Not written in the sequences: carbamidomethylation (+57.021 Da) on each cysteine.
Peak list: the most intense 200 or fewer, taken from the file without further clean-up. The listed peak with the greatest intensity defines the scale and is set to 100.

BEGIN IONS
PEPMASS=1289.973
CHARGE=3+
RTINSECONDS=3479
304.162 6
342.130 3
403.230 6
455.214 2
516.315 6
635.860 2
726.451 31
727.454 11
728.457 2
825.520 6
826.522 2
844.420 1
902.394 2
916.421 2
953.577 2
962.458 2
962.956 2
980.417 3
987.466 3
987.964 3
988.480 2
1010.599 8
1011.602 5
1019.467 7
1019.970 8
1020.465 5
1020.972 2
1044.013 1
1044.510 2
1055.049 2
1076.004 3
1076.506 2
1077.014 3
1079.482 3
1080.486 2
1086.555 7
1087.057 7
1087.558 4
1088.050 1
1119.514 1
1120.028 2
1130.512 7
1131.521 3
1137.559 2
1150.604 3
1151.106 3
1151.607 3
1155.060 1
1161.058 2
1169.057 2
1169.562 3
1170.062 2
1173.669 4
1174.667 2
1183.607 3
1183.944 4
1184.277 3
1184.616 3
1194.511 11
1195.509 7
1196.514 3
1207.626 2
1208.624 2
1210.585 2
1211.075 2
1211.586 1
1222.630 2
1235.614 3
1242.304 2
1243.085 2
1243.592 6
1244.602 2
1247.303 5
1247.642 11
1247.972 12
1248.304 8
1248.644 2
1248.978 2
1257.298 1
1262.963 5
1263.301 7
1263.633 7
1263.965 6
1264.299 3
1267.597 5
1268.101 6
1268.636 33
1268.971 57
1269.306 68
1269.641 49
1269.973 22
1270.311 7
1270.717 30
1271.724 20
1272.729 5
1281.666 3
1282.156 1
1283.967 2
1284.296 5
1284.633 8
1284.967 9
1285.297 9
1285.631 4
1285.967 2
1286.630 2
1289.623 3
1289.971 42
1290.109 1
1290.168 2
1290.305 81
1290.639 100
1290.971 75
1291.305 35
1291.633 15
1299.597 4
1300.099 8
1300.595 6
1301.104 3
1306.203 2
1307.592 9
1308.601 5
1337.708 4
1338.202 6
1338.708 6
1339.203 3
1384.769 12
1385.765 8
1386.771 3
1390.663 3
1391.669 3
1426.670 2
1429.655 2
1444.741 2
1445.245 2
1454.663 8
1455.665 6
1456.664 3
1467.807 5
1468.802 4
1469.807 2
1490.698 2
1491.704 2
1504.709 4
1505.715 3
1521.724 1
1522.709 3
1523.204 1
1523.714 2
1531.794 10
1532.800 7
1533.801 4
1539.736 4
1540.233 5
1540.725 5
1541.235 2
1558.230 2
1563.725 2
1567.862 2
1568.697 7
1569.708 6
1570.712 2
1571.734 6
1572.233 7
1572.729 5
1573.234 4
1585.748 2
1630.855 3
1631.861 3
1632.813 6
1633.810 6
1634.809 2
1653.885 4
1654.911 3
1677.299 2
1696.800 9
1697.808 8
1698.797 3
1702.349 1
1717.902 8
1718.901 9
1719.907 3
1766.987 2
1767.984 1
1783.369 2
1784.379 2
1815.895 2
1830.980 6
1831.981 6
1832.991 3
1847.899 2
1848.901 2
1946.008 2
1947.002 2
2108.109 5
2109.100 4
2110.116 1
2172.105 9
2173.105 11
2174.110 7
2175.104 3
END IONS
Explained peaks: 304.162: y2 +ER | 403.230: y3 +V | 516.315: y4 +L | 726.451: y6 +PI | 825.520: y7 +V | 953.577: y8 +Q | 1010.599: y9 +G | 1173.669: y10 +Y | 1270.717: y11 +P | 635.860: y11^2+ | 1384.769: y12 +N | 1531.794: y13 +M[Oxidation] | 1630.855: y14 +V | 1717.902: y15 +S | 1830.980: y16 +I | 1946.008: y17 +D | 2172.105: y19 +PE | 1086.555: y19^2+ | 1150.604: y20^2+ +K | 1207.626: y21^2+ +N | 1337.708: y23^2+ +LF | 1444.741: y25^2+ +VD | 1183.607: y30^3+ | 980.417: b8 | 1079.482: b9 +V | 1194.511: b10 +D | 1307.592: b11 +L | 1454.663: b12 +F | 1568.697: b13 +N | 1696.800: b14 +K | 1019.467: b17^2+ +PED | 1076.004: b18^2+ +I | 1119.514: b19^2+ +S | 1169.057: b20^2+ +V | 1299.597: b22^2+ +M[Oxidation]N | 1429.655: b24^2+ +PY | 1571.734: b27^2+ +GQV | 1467.807: y13-CH4SO | 1766.987: y16-CH4SO | 2108.109: y19-CH4SO | 916.421: b8-CH4SO | 1130.512: b10-CH4SO | 1243.592: b11-CH4SO | 1390.663: b12-CH4SO | 1504.709: b13-CH4SO | 1632.813: b14-CH4SO | 1426.670: a12 | 1268.636: parent-CH4SO^3+ | 1283.967: parent-H2O^3+ | 1284.296: parent-NH3^3+ | 1289.971: parent^3+ | 342.130: internal PED | 455.214: internal PEDI | 727.454: y6 isotope | 728.457: y6 2nd isotope | 826.522: y7 isotope | 1011.602: y9 isotope | 1019.970: b17^2+ isotope | 1020.465: b17^2+ 2nd isotope | 1020.972: b17^2+ 3rd isotope | 1076.506: b18^2+ isotope | 1077.014: b18^2+ 2nd isotope | 1080.486: b9 isotope | 1087.057: y19^2+ isotope | 1087.558: y19^2+ 2nd isotope | 1088.050: y19^2+ 3rd isotope | 1131.521: b10-CH4SO isotope | 1151.106: y20^2+ isotope | 1151.607: y20^2+ 2nd isotope | 1169.562: b20^2+ isotope | 1170.062: b20^2+ 2nd isotope | 1174.667: y10 isotope | 1183.944: y30^3+ isotope | 1184.277: y30^3+ 2nd isotope | 1184.616: y30^3+ 3rd isotope | 1195.509: b10 isotope | 1196.514: b10 2nd isotope | 1244.602: b11-CH4SO isotope | 1268.971: parent-CH4SO^3+ isotope | 1269.306: parent-CH4SO^3+ 2nd isotope | 1269.641: parent-CH4SO^3+ 3rd isotope | 1271.724: y11 isotope | 1272.729: y11 2nd isotope | 1284.633: parent-NH3^3+ isotope | 1284.967: parent-NH3^3+ 2nd isotope | 1285.297: parent-NH3^3+ 3rd isotope | 1290.305: parent^3+ isotope | 1290.639: parent^3+ 2nd isotope | 1290.971: parent^3+ 3rd isotope | 1300.099: b22^2+ isotope | 1300.595: b22^2+ 2nd isotope | 1301.104: b22^2+ 3rd isotope | 1308.601: b11 isotope | 1338.202: y23^2+ isotope | 1338.708: y23^2+ 2nd isotope | 1339.203: y23^2+ 3rd isotope | 1385.765: y12 isotope | 1386.771: y12 2nd isotope | 1391.669: b12-CH4SO isotope | 1445.245: y25^2+ isotope | 1455.665: b12 isotope | 1456.664: b12 2nd isotope | 1468.802: y13-CH4SO isotope | 1469.807: y13-CH4SO 2nd isotope | 1505.715: b13-CH4SO isotope | 1532.800: y13 isotope | 1533.801: y13 2nd isotope | 1569.708: b13 isotope | 1570.712: b13 2nd isotope | 1572.233: b27^2+ isotope | 1572.729: b27^2+ 2nd isotope | 1573.234: b27^2+ 3rd isotope | 1631.861: y14 isotope | 1633.810: b14-CH4SO isotope | 1634.809: b14-CH4SO 2nd isotope | 1697.808: b14 isotope | 1698.797: b14 2nd isotope | 1718.901: y15 isotope | 1719.907: y15 2nd isotope | 1767.984: y16-CH4SO isotope | 1831.981: y16 isotope | 1832.991: y16 2nd isotope | 1947.002: y17 isotope | 2109.100: y19-CH4SO isotope | 2110.116: y19-CH4SO 2nd isotope | 2173.105: y19 isotope | 2174.110: y19 2nd isotope | 2175.104: y19 3rd isotope
Candidate: GM[Oxidation]DFEIRDVDLFNKPEDISVM[Oxidation]NPYGQVPILVER, confident, 99%
Mods: oxidation on M2 and oxidation on M21 | Chemical formula: C171H267N43O55S2 | Share of listed intensity explained: 81% | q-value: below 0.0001

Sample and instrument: The specimen is from Cupriavidus necator H16. Peptides were produced with trypsin as the protease. MS2 spectra: HCD, acquired on Q Exactive HF.